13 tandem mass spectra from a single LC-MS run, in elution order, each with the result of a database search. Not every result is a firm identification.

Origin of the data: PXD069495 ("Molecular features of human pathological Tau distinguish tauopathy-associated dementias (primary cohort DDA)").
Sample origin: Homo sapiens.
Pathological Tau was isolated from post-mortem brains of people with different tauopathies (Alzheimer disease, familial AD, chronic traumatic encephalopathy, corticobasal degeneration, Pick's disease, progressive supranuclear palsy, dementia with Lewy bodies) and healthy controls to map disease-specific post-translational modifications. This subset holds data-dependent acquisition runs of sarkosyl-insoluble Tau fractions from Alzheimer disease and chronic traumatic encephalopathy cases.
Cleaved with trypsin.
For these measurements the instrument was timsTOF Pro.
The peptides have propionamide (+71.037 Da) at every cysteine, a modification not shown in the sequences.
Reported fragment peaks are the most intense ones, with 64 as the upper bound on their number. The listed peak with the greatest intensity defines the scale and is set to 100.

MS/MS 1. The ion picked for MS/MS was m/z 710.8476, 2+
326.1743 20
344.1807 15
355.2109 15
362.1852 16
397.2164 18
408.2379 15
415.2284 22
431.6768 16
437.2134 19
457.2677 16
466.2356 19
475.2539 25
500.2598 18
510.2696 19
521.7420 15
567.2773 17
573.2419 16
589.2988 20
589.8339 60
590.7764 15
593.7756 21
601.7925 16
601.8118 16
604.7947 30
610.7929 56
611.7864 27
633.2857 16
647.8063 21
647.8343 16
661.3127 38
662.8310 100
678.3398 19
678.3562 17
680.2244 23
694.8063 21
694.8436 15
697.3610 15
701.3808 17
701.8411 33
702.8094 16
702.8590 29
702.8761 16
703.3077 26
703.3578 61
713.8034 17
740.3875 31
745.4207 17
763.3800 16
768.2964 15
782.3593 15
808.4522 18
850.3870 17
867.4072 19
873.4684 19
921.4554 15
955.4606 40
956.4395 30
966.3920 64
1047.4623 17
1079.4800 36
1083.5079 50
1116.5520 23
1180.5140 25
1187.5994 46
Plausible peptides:
1. VTHQAESNLYMK	90%
Modified residues: none
Share of listed intensity explained: 17%
Cleavages seen: 5 of 11
Fragment ions:
466.24 b4
601.79 y10-H2O++
610.79 y10++
661.31 y11++
701.84 precursor-H2O++
867.41 b8
955.46 y8
1083.51 y9
Probable second peptide in the scan: LETLSNQNSDCK (2+, m/z 711.83): b3 344.18, b4 457.27, y8 966.39, y9 1079.48

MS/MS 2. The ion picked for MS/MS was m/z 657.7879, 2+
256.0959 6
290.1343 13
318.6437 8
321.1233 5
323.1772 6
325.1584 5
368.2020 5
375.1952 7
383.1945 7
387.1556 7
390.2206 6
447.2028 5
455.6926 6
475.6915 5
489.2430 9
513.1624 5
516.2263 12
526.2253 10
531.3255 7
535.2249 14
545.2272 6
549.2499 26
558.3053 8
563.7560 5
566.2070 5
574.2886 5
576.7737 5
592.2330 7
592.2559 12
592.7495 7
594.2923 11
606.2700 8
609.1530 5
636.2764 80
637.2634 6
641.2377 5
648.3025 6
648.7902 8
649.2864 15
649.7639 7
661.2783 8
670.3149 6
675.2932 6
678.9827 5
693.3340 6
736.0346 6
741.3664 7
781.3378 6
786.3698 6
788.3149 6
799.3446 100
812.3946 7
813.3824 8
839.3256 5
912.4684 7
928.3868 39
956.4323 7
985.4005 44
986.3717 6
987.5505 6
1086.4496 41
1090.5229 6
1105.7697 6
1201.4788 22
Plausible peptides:
1. LDTGEYSCEAR	99%
Modified residues: only the fixed ones
Share of listed intensity explained: 57%
Cleavages seen: 8 of 10
Fragment ions:
318.64 y5++
375.20 y3
455.69 y7-H2O++
516.23 b5
535.22 y9-NH3++
549.25 y4
592.23 y10-H2O++
636.28 y5
648.79 precursor-H2O++
661.28 b6-H2O
781.34 y6-H2O
799.34 y6
928.39 y7
985.40 y8
1086.45 y9
1201.48 y10

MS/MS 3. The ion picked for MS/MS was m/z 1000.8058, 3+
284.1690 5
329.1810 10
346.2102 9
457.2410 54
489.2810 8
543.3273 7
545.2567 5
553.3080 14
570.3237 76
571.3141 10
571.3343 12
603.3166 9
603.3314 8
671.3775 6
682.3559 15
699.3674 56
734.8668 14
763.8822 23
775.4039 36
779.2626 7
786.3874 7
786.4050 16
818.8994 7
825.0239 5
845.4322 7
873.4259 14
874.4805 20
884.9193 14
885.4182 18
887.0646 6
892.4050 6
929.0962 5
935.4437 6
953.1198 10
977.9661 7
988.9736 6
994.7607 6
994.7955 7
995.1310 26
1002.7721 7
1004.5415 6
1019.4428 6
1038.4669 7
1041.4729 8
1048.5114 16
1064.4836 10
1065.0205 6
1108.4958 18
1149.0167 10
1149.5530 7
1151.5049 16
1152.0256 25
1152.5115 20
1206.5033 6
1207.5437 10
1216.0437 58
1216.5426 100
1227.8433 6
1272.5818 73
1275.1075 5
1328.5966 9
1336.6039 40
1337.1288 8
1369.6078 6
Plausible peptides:
1. SGALQIESSEETDQGKYECVATNSAGVR	99%
Modified residues: only the fixed ones
Share of listed intensity explained: 71%
Cleavages seen: 15 of 27
Fragment ions:
329.18 b4
457.24 b5
489.28 y5
553.31 b6-NH3
570.32 b6
603.32 y6
671.38 a7
699.37 b7
734.87 y13++
775.40 y8
786.41 b8
818.90 y15-NH3++
845.43 a9
873.43 b9
874.48 y9
884.92 y16++
885.42 y16++ M+1
935.44 y17++
994.80 precursor-H2O+++
995.13 precursor-NH3+++
1048.51 y10
1064.48 y19++
1149.02 b21++
1151.50 y21++
1207.54 y22-NH3++
1216.04 y22++
1216.54 y22++ M+1
1272.58 y23++
1336.60 y24++

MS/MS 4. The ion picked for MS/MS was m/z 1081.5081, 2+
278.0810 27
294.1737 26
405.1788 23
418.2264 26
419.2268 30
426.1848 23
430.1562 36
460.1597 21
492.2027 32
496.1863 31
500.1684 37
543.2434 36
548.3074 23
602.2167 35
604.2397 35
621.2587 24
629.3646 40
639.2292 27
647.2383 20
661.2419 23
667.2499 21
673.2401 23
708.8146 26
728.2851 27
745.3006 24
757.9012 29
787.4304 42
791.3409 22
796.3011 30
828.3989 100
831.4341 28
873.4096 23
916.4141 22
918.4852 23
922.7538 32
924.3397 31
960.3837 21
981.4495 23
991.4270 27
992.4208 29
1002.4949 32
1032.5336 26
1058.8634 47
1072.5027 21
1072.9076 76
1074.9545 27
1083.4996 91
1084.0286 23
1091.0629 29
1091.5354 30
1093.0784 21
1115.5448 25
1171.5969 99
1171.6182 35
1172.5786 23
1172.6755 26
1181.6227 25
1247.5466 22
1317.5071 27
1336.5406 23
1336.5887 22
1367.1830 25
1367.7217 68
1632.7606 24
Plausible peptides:
1. AAECSDFPVPSAEGTPIQGSK	90%
Modified residues: only the fixed ones
Share of listed intensity explained: 17%
Cleavages seen: 6 of 20
Fragment ions:
419.23 y4
629.36 y6
757.90 y15++
787.43 y8
991.43 b9
1072.50 precursor-H2O++
1171.60 y12
1367.72 y14

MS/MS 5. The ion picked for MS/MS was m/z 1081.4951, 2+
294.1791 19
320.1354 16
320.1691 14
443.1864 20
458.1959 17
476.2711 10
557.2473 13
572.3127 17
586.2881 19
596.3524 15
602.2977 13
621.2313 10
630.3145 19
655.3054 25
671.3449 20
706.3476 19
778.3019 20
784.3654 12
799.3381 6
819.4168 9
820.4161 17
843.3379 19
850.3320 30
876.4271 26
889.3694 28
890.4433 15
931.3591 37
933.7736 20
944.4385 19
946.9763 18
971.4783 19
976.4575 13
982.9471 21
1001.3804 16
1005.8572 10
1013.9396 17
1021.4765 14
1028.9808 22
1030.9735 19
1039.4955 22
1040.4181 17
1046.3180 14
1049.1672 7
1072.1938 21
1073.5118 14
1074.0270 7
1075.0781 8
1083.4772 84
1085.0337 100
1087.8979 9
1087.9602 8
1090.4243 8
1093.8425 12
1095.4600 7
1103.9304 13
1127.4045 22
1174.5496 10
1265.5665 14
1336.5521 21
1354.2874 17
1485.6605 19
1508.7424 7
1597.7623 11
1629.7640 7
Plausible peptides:
1. (pyro)-QAHLCVLASNCDEPM(ox)YVK	90%
Modified residues: cyclisation to pyroglutamate on the N-terminus and oxidation on M15
Share of listed intensity explained: 8%
Cleavages seen: 5 of 17
Fragment ions:
320.14 b3
706.35 b6
819.42 b7
890.44 b8
1073.51 b10-H2O
1265.57 b11

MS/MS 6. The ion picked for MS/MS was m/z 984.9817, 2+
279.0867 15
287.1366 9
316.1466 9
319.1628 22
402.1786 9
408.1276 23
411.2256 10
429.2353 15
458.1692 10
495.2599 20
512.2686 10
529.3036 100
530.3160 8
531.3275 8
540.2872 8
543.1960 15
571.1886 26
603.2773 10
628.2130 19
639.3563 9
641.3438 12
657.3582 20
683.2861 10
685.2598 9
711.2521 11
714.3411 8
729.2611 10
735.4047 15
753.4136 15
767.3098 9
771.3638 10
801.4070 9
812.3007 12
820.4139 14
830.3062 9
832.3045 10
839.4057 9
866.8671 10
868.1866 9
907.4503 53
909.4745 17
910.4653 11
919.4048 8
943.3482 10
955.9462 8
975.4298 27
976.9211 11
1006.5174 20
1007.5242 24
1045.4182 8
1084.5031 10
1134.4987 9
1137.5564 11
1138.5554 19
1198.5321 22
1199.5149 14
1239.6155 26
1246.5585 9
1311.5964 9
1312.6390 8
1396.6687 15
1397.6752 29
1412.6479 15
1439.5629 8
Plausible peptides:
1. LDSLQTLNACCAVYGQK	90%
Modified residues: only the fixed ones
Share of listed intensity explained: 14%
Cleavages seen: 8 of 16
Fragment ions:
316.15 b3
411.23 b4-H2O
429.24 b4
495.26 y4
753.41 b7-H2O
839.41 y7
1084.50 y9
1198.53 y10
1311.60 y11
1412.65 y12
Probable second peptide in the scan: M(ox)MEYGTTMVSYQPLGDK (2+, m/z 983.94): y3 319.16, b3 408.13, b4 571.19, b5 628.21, y6 657.36, b6 729.26, y7 820.41, b7 830.31, y8 907.45, y9 1006.52, y10 1137.56, y13 1396.67

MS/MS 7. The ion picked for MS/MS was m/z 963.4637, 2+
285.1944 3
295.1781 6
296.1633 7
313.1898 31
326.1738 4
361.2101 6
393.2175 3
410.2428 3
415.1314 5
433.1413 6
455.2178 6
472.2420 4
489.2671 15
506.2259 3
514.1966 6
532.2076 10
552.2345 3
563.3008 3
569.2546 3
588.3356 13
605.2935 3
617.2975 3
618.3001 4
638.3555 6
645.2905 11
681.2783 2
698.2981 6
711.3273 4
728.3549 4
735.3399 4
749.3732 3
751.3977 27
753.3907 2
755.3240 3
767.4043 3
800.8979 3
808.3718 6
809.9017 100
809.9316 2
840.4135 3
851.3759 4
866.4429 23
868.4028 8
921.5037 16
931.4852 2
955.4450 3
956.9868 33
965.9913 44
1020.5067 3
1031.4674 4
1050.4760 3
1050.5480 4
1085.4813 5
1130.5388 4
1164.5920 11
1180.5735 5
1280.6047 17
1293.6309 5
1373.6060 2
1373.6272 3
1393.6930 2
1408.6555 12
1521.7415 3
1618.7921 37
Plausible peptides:
1. LSLDGQNIYNACCTLR	80%
2. other	20%
Fragment ions:
563.30 y4
711.33 b7-NH3
728.35 b7
808.37 y6
1085.48 y8
1180.57 y9-H2O
Probable second peptide in the scan: ECEVLPDDTVSTLYNR (2+, m/z 962.95): b3 433.14, b4 532.21, b5 645.29, y6 753.39, y11 1280.60, y12 1393.69

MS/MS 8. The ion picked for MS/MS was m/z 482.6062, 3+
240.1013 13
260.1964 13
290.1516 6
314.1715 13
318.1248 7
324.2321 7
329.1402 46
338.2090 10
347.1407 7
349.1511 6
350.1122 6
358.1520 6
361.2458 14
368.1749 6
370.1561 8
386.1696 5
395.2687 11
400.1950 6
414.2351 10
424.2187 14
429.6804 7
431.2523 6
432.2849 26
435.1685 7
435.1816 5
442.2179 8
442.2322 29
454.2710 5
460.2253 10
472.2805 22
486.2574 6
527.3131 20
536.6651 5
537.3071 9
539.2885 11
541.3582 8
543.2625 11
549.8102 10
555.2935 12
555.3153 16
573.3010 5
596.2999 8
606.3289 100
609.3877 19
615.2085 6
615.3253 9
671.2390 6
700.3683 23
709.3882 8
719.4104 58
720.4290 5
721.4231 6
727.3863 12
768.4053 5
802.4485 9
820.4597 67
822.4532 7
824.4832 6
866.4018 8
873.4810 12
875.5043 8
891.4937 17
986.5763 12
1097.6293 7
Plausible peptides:
1. LAEQIATLCATLK	99%
Modified residues: only the fixed ones
Share of listed intensity explained: 52%
Cleavages seen: 9 of 12
Fragment ions:
260.20 y2
314.17 b3
347.14 internal-CAT
361.25 y3
414.24 a4
424.22 b4-H2O
432.28 y4
442.23 b4
460.23 internal-ATLC
537.31 b5-H2O
555.32 b5
606.33 y5
709.39 b7-H2O
719.41 y6
727.39 b7
802.45 y7-H2O
820.46 y7
873.48 y8-H2O
891.49 y8
986.58 y9-H2O

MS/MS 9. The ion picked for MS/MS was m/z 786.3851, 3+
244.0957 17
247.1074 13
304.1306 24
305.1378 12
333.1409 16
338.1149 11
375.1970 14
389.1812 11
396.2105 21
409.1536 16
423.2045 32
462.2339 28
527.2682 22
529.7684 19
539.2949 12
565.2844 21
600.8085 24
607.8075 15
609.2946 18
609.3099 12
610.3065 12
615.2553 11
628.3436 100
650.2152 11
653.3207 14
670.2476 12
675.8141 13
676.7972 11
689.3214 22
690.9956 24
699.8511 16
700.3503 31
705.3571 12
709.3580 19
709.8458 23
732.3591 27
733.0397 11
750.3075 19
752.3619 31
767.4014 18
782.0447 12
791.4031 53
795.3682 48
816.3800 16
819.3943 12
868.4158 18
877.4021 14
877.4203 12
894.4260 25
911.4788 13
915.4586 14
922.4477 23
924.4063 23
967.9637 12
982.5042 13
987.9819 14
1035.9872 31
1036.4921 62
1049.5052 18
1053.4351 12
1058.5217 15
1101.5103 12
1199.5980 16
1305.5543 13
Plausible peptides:
1. IM(ox)FVVNAVYAMAHALHNM(ox)HR	35%
2. HNGMWRLVGITSWGEGCARR	20%
3. IM(ox)FVVNAVYAM(ox)AHALHNMHR	10%
4. other	35%
Fragment ions under the best match:
732.36 b13++
791.40 b7
819.39 y14++
877.40 y7-NH3
894.43 y7

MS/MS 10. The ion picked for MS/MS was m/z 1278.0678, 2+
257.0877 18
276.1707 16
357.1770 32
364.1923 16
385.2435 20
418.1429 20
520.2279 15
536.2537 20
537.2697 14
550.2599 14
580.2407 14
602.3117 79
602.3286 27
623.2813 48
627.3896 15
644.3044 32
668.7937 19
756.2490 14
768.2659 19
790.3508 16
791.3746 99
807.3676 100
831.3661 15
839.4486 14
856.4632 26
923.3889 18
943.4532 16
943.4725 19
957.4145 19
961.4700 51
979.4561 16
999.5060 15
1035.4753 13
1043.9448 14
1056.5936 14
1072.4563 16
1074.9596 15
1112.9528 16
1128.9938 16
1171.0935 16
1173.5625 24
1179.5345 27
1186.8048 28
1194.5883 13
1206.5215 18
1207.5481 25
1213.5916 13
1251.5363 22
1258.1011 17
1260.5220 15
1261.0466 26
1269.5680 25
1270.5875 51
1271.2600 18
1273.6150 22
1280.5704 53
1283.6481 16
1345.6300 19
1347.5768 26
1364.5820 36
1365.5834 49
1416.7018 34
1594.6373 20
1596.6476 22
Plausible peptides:
1. GELLGCFGLTEPNSGSDPSSMETR	90%
Modified residues: only the fixed ones
Share of listed intensity explained: 34%
Cleavages seen: 8 of 23
Fragment ions:
276.17 y2
536.25 y4
623.28 y5
644.30 b6
790.35 y7-NH3
791.37 b7
807.37 y7
943.47 b9-H2O
961.47 b9
1173.56 b11-H2O
1269.57 precursor-NH3++
1364.58 y13
1365.58 y13 M+1
1594.64 y15

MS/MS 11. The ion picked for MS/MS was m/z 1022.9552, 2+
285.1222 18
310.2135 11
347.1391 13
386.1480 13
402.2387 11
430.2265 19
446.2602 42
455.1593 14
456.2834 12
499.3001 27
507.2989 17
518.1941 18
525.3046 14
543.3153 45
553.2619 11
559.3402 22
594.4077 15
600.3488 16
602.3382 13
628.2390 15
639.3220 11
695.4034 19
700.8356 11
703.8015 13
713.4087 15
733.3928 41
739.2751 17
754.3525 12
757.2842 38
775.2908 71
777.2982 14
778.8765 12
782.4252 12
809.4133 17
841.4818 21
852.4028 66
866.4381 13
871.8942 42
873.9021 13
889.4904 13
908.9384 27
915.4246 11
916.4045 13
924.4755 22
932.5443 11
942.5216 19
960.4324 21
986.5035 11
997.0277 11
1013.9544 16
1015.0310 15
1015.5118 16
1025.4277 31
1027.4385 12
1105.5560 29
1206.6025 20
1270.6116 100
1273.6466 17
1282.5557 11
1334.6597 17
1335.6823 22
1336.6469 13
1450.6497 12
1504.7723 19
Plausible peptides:
1. GASSPDMEPSYGGGLFDMVK	90%
Modified residues: none
Share of listed intensity explained: 26%
Cleavages seen: 6 of 19
Fragment ions:
285.12 b4-H2O
628.24 b7-H2O
639.32 y5
757.28 b8-H2O
775.29 b8
809.41 y7
866.44 y8
871.89 y16++
915.42 y17++
1013.95 precursor-H2O++
1270.61 y12

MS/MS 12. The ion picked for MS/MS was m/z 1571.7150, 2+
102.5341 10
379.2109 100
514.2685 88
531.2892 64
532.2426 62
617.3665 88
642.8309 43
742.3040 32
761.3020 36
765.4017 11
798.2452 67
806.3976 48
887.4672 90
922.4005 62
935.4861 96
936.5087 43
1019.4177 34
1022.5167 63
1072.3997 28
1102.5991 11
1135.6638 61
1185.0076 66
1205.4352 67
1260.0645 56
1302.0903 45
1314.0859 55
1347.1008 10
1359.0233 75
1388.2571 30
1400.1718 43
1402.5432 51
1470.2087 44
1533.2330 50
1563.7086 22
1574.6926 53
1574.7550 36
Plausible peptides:
1. EVVTSEDGSDCPEAMDLGTLSGIGTLDGFR	60%
2. other	40%
Fragment ions:
379.21 y3
765.40 y7
935.49 y9
1019.42 b10
1022.52 y10
1314.09 y25++

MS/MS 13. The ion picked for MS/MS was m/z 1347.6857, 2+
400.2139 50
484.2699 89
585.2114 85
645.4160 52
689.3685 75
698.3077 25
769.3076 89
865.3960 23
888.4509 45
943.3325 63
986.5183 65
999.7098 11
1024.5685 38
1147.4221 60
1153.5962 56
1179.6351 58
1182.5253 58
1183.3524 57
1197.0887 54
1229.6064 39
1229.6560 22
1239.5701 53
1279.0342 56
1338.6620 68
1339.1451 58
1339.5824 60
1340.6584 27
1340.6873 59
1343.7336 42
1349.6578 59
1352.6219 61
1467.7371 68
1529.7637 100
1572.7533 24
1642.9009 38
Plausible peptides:
1. YCM(ox)QLSQIQGLIGSVEEQLAQLR	60%
2. other	40%
Fragment ions:
986.52 y8
1182.53 b9
1229.66 y11
1239.57 b10
1338.66 precursor-H2O++
1339.15 precursor-NH3++
1352.62 b11